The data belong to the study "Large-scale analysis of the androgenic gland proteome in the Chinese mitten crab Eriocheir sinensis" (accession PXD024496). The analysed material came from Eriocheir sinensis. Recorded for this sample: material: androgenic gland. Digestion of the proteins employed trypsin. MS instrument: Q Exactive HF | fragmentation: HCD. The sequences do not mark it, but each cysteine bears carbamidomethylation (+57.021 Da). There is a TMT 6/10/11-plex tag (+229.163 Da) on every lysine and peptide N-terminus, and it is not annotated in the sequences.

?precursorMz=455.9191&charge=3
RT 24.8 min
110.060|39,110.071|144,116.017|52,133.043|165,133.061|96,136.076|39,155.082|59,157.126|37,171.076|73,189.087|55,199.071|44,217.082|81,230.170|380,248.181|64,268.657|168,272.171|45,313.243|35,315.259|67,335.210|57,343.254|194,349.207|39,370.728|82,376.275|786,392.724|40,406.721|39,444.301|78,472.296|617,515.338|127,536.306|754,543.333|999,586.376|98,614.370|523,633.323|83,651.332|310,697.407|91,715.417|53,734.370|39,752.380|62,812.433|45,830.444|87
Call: LEAATDCK
Confidence: 99%
Chemical formula: C52[13C]8H102N12[15N]2O19S; Monoisotopic mass: 1364.7375 Da; Precursor error: -1.5 ppm; Share of listed intensity explained: 86%; Protein: Arginine kinase (Q9NH48); Position in protein: 17-24
Fragment annotation:
376.275,y1
536.306,y2
268.657,y2++
651.332,y3
752.380,y4
343.254,b1
472.296,b2
543.333,b3
614.370,b4
715.417,b5
830.444,b6
633.323,y3-H2O
734.370,y4-H2O
697.407,b5-H2O
812.433,b6-H2O
315.259,a1
444.301,a2
515.338,a3
586.376,a4
189.087,int. TD-CO
199.071,int. TD-H2O
217.082,int. TD
133.043,immonium C(cam)
230.170,cleaved tag